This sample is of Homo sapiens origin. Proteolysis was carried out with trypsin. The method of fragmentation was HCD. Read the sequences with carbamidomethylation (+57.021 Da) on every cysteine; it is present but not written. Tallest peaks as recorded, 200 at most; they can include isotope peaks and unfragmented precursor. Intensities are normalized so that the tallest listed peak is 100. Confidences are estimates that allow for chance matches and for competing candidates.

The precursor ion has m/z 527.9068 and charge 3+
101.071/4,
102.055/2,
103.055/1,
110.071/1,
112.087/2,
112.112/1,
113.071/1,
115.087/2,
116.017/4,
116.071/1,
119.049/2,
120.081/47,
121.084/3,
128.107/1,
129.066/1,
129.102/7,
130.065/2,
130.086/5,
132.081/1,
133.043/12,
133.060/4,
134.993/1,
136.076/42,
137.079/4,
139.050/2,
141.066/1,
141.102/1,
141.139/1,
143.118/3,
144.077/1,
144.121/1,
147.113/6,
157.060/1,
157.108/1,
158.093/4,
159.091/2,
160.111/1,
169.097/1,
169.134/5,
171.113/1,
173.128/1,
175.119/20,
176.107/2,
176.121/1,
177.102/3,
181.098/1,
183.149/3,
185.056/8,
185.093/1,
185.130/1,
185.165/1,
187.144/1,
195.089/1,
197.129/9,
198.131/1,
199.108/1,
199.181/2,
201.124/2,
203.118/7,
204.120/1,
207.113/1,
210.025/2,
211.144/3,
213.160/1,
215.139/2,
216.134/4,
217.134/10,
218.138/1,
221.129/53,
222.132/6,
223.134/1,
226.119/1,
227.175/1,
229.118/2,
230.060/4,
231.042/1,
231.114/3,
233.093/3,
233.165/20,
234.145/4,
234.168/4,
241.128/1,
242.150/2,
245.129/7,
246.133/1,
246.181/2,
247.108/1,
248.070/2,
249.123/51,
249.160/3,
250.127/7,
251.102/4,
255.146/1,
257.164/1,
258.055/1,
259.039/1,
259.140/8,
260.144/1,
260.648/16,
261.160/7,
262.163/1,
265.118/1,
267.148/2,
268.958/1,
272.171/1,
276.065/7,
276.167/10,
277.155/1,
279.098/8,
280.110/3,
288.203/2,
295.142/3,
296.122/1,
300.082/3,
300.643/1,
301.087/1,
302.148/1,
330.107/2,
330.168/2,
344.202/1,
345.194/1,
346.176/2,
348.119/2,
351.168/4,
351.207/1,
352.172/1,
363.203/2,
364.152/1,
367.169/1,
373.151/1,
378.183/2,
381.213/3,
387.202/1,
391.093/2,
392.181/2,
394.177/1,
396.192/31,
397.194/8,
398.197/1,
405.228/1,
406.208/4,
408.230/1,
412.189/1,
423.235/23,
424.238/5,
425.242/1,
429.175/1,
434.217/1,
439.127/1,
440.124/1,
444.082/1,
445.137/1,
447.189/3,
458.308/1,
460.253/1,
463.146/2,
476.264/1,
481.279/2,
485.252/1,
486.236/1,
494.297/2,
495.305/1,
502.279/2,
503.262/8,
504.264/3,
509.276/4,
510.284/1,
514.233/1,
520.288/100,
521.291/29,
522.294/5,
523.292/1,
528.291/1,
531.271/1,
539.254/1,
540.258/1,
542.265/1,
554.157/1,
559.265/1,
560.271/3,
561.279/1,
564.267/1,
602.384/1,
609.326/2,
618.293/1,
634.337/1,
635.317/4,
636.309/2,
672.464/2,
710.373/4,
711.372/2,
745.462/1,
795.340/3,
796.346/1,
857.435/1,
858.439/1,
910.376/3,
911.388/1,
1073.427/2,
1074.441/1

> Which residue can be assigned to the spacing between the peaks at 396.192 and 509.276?
The step is 113.084; leucine or isoleucine (L/I) has residue mass 113.084 and matches it.

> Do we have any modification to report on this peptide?
None.

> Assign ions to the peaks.
- imm R-17, 112.087
- imm F, 120.081
- imm F 13C, 121.084
- imm C(cam), 133.043
- imm Y, 136.076
- imm Y 13C, 137.079
- y1-18, 157.108
- y1-17, 158.093
- y1, 175.119
- y1 13C, 176.121
- y3-18(2+), 203.118
- PF-28 internal, 217.134
- PF-28 internal 13C, 218.138
- a2, 221.129
- a2 13C, 222.132
- a2 13C2, 223.134
- b2-18, 231.114
- FI-28 internal, 233.165
- FI-28 internal 13C, 234.168
- PF internal, 245.129
- PF internal 13C, 246.133
- DC-28 internal, 248.070
- b2, 249.123
- IY-28 internal, 249.160
- b2 13C, 250.127
- YD-28 internal, 251.102
- y2-17, 259.140
- y2-17 13C, 260.144
- y4(2+), 260.648
- FI internal, 261.160
- FI internal 13C, 262.163
- FF-28 internal, 267.148
- DC internal, 276.065
- y2, 276.167
- IY internal, 277.155
- YD internal, 279.098
- FF internal, 295.142
- PFT internal, 346.176
- b3-18, 378.183
- DCD internal, 391.093
- IYD internal, 392.181
- b3, 396.192
- b3 13C, 397.194
- b3 13C2, 398.197
- y3-18, 405.228
- y3-17, 406.208
- FFI internal, 408.230
- y3, 423.235
- y3 13C, 424.238
- y3 13C2, 425.242
- YDC internal, 439.127
- a4, 481.279
- y4-18, 502.279
- y4-17, 503.262
- y4-17 13C, 504.264
- b4, 509.276
- b4 13C, 510.284
- y4, 520.288
- y4 13C, 521.291
- y4 13C2, 522.294
- y4 13C3, 523.292
- FIYD internal, 539.254
- FIYD internal 13C, 540.258
- YDCD internal, 554.157
- y5-17, 618.293
- y5, 635.317
- y6, 795.340
- y6 13C, 796.346
- y7, 910.376
- y7 13C, 911.388
- y8, 1073.427

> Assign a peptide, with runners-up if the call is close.
  TFFIYDCDPFTR (99%)

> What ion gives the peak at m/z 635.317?
Assignment for m/z 635.317: y5, i.e. the last 5 residues (DPFTR), charge 1+.

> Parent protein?
EF-hand domain-containing protein 1 (EFHC1, Q5JVL4), residues 341 to 352.

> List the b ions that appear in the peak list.
b2, b3 and b4.